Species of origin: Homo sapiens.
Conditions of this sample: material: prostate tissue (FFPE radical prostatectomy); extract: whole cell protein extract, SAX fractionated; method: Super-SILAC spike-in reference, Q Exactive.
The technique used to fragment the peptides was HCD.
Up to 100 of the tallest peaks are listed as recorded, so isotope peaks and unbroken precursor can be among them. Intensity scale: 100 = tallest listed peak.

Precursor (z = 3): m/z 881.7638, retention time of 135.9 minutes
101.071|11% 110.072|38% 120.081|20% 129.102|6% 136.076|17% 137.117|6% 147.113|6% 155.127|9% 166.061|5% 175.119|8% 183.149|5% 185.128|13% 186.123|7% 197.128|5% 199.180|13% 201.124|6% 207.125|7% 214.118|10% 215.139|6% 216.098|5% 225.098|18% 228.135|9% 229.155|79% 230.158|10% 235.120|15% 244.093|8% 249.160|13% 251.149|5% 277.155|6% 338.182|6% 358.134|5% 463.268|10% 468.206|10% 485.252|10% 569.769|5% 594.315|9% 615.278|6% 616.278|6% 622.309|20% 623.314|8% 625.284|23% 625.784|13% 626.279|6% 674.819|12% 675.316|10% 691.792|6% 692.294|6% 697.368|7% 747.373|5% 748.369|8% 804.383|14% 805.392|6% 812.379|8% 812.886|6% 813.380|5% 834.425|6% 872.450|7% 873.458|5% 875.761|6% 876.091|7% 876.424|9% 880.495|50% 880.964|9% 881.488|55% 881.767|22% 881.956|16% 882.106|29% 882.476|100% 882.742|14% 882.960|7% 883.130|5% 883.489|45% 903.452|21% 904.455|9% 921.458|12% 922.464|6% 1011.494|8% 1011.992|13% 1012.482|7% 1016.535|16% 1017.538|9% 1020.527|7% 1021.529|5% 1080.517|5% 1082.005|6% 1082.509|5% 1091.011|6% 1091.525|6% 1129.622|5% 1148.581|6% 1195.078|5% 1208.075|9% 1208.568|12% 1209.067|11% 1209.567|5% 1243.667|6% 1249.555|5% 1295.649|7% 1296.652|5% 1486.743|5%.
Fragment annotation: 229.155 is y2 +PL, 463.268 is y4 +PH, 697.368 is y6 +SF, 834.425 is y7 +H, 921.458 is y8 +S, 1020.527 is y9 +V, 1148.581 is y10 +Q, 1295.649 is y11 +F, 1011.494 is y18^2, 225.098 is b2 +HS, 338.182 is b3 +L, 485.252 is b4 +F, 622.309 is b5 +H, 1249.555 is b11, 625.284 is b11^2, 674.819 is b12^2 +V, 812.379 is b14^2 +FQ, 1091.011 is b19^2, 1208.075 is b21^2 +PH, 903.452 is y8-18, 616.278 is b11-18^2, 1082.005 is b19-18^2, 594.315 is a5, 875.761 is prec-18^3, 881.767 is prec^3, 201.124 is int SL, 207.125 is int HP-28, 228.135 is int QV, 235.120 is int HP, 101.071 is Imm-Q, 110.072 is Imm-H, 120.081 is Imm-F, 230.158 is y2 isotope, 623.314 is b5 isotope, 625.784 is b11^2 isotope, 675.316 is b12^2 isotope, 812.886 is b14^2 isotope, 876.091 is prec-18^3 isotope, 876.424 is prec-18^3 2nd isotope, 882.106 is prec^3 isotope, 904.455 is y8-18 isotope, 922.464 is y8 isotope, 1011.992 is y18^2 isotope, 1021.529 is y9 isotope, 1082.509 is b19-18^2 isotope, 1208.568 is b21^2 isotope, 1209.067 is b21^2 2nd isotope, 1209.567 is b21^2 3rd isotope, 1296.652 is y11 isotope
Candidate peptides: {"HSLFHPEDTGQVFQVSHSFPHPL": 0.99}
Modifications: none
Formula: C122H171N33O34
Matched intensity: 49%
Backbone bonds with an ion: 13 of 22
Protein: Prostate-specific antigen (KLK3, P07288)
Residues: 78-100
Protein's organism: Homo sapiens
Stretches of unproven order: H1-S2, P6-Q11, S18-F19, P20-H21, P22-L23